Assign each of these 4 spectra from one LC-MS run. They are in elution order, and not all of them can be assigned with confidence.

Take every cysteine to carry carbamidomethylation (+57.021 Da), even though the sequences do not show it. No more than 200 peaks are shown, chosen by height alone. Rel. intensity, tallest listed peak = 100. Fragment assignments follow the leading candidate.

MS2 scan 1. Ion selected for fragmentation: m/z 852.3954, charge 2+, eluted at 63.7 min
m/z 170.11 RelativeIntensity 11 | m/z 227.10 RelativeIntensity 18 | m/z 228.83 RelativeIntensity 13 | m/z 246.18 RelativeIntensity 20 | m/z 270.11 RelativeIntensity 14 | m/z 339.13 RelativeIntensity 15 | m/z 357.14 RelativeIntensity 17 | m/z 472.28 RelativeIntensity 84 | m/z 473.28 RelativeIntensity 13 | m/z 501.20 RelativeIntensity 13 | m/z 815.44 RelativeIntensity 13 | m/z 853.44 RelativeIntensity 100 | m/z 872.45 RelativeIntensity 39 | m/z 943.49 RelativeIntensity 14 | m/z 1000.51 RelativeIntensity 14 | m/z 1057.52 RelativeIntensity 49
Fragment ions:
y2 +VK 246.18
y4 +PE 472.28
y10 872.45
y11 +A 943.49
y12 +G 1000.51
y13 +G 1057.52
b3-H2O 270.11
b4-H2O 357.14
b6-H2O 501.20
int PE 227.10
y4 13C 473.28
First choice: [Acetyl]-ASSSSGGAGGAGGASGAPEVK (90%)

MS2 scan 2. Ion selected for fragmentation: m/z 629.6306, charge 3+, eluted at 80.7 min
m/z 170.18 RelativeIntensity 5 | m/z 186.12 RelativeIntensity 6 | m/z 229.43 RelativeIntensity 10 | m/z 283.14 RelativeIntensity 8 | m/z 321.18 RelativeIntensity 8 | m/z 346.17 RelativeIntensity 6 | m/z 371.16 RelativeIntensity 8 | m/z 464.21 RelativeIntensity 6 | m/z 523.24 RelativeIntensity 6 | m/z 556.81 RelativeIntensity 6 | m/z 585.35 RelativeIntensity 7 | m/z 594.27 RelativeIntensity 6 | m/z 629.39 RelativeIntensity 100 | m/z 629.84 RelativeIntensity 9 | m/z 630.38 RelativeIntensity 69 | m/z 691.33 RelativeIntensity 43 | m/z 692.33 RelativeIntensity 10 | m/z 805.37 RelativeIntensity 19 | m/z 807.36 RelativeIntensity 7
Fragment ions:
y3 +SSK 321.18
y5 +SD 523.24
y6 +A 594.27
y7 +P 691.33
y7++ 346.17
y8 +N 805.37
b4 464.21
b7 +DLD 807.36
b3-H2O 283.14
int GK 186.12
int PASD 371.16
y7 13C 692.33
First choice: DGKYDLDFKNPASDSSK (90%)

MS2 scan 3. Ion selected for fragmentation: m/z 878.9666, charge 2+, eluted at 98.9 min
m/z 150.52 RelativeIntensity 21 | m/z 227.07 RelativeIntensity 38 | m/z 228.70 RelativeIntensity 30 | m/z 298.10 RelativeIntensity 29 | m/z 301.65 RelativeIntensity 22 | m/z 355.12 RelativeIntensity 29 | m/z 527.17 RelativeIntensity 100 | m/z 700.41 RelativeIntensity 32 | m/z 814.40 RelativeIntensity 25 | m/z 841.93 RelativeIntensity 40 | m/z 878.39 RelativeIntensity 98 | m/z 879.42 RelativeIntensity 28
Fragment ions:
y6 700.41
b7 814.40
First choice: NVVVECLKDPDISIR (60%)

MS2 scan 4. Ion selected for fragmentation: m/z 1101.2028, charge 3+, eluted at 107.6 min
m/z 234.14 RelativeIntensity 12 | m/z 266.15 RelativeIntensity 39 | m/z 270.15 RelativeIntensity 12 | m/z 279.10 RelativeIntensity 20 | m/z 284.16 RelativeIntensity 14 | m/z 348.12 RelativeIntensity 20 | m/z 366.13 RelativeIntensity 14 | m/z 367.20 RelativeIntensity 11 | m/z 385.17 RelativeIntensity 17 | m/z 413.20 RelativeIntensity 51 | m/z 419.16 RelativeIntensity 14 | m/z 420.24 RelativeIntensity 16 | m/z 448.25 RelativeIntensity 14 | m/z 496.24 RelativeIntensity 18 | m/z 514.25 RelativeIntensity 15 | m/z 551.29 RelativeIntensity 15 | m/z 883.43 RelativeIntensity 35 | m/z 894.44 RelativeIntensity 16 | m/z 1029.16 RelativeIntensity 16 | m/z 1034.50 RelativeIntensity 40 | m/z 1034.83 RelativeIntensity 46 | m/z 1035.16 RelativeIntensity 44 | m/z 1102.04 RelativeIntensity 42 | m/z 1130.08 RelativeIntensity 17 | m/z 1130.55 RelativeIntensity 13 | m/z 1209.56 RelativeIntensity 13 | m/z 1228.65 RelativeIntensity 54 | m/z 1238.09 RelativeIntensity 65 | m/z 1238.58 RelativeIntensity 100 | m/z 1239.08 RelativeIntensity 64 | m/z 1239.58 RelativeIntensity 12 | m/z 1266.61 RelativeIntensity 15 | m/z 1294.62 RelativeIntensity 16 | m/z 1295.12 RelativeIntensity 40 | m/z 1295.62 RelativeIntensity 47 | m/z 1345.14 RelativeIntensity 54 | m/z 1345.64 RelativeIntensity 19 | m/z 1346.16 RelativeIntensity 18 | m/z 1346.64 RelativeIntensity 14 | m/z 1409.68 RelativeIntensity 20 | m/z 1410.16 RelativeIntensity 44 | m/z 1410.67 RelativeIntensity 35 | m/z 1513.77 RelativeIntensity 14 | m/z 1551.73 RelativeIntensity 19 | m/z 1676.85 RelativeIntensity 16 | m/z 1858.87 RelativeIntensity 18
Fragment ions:
y2 +SK 234.14
y4 +SV 420.24
y5 +M 551.29
y8 +TNQ 894.44
y22++ 1209.56
y23++ +G 1238.09
y24++ +L 1294.62
y25++ +T 1345.14
y26++ +E 1409.68
y29+++ +PSV 1034.50
b4-H2O 367.20
int PSV-H2O 266.15
int PSV 284.16
int PSVE 413.20
int PSVET 514.25
y29+++ 13C 1034.83
y29+++ 13C2 1035.16
y23++ 13C 1238.58
y23++ 13C2 1239.08
y23++ 13C3 1239.58
y24++ 13C 1295.12
y24++ 13C2 1295.62
y25++ 13C 1345.64
y25++ 13C2 1346.16
First choice: SLPSVETLGCTSVICSDKTGTLTTNQMSVSK (90%)

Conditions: Species of origin: Caenorhabditis elegans. Sample conditions: material: whole animals, neuronal proteins labelled by TurboID; genotype: pan-neuronal pkc-1(A160E) gain of function; pan-neuronal TurboID; time: young adult; extract: streptavidin-enriched proteins, total peptides. Proteins were subjected to digestion with trypsin. Precursors were fragmented using HCD; instrument: Q Exactive HF.